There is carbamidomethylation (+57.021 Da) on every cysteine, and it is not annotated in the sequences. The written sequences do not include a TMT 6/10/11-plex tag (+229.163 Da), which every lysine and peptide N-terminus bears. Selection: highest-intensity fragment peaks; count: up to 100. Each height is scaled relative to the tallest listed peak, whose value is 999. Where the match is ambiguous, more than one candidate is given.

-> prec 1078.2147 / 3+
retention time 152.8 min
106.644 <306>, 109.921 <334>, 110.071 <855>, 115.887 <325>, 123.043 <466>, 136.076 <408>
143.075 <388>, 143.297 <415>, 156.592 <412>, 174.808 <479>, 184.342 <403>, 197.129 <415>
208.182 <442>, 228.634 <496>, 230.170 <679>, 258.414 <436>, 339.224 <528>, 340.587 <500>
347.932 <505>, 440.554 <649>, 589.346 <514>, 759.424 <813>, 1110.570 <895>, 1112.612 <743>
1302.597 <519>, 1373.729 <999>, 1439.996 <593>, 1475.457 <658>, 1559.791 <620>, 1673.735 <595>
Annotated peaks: 110.071 = immonium H, 136.076 = immonium Y, 230.170 = tag ion, 759.424 = b5, 1110.570 = b8, 1373.729 = y12, 1559.791 = y13
Candidates:
- DFPGIYSTINAHQWSETVQPIMEALR (prob. 60%)

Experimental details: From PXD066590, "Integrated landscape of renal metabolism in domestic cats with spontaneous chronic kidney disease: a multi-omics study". The sample was taken from Felis catus. Sample conditions: material: kidney medulla. Proteolysis was carried out with trypsin. Instrument for these spectra: Orbitrap Fusion Lumos.